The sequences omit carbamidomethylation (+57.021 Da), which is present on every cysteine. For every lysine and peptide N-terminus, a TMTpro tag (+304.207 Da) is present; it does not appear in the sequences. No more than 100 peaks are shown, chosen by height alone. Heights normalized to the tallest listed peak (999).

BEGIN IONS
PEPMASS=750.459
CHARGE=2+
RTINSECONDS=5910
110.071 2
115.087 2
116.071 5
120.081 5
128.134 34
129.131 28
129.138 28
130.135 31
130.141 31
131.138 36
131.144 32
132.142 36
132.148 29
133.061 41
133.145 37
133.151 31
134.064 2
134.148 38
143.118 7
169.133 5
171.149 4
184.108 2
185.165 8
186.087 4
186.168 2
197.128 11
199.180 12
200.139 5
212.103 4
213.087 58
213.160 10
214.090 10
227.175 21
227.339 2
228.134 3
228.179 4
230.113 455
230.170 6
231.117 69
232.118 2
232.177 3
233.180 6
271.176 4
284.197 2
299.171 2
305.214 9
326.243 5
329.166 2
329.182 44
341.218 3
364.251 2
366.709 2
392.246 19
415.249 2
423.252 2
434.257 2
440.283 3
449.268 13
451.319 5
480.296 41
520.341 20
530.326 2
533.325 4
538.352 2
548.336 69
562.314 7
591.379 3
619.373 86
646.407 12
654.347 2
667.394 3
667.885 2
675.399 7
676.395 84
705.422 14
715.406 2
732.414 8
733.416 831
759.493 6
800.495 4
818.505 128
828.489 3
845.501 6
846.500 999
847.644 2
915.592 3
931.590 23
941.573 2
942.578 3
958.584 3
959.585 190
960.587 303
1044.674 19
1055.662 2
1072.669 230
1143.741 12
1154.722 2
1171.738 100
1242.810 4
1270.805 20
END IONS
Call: SGVAGGILLVVPN, 99%
Elemental formula: C62[13C]7H119N15[15N]2O19 | Monoisotopic mass: 1498.9044 Da | Cleavages seen: 11 of 12 | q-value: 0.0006 | Protein match: Glutaminase kidney isoform, mitochondrial (Gls, P13264) | Location: 487-499 | Species: Rattus norvegicus | Measured neutral mass: 1498.903 Da | Termini: one end was not made by the enzyme | Order taken from the database: P12-N13
Fragment annotation:
reporter ion	128.134
reporter ion	129.131
reporter ion	129.138
reporter ion	130.135
reporter ion	130.141
reporter ion	131.138
reporter ion	131.144
reporter ion	132.142
reporter ion	132.148
reporter ion	133.145
reporter ion	133.151
reporter ion	134.148
int(VP-CO)	169.133
int(LV-CO)	185.165
int(AGG)	186.087
int(LV-CO) isotope	186.168
int(VP)	197.128
int(IL-CO)	199.180
y(2)-H2O	212.103
y(2)-NH3	213.087
int(LV)	213.160
y(2)-NH3 isotope	214.090
int(IL)	227.175
int(GVA)	228.134
int(IL) isotope	228.179
y(2)	230.113
y(2) isotope	231.117
y(2) 2nd isotope	232.118
int(GIL)	284.197
int(AGGI)	299.171
intact tag	305.214
int(LLV)	326.243
y(3)	329.182
int(GGIL)	341.218
a(1)	364.251
b(1)	392.246
b(2)	449.268
a(3)	520.341
b(3)-H2O	530.326
b(3)	548.336
a(4)	591.379
b(4)	619.373
b(5)	676.395
a(6)	705.422
b(6)-H2O	715.406
b(6)	733.416
a(7)	818.505
b(7)-H2O	828.489
b(7)	846.500
a(8)	931.590
b(8)-H2O	941.573
b(8)	959.585
a(9)	1044.674
b(9)	1072.669
a(10)	1143.741
b(10)	1171.738
a(11)	1242.810
b(11)	1270.805

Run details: The sample comes from Rattus norvegicus. The sample: material: hippocampus; time: aged (70 weeks old at start); tmt mix: ethanol gavage and water gavage rats; fraction: 12. The protease used was trypsin. Data were collected on Q Exactive HF.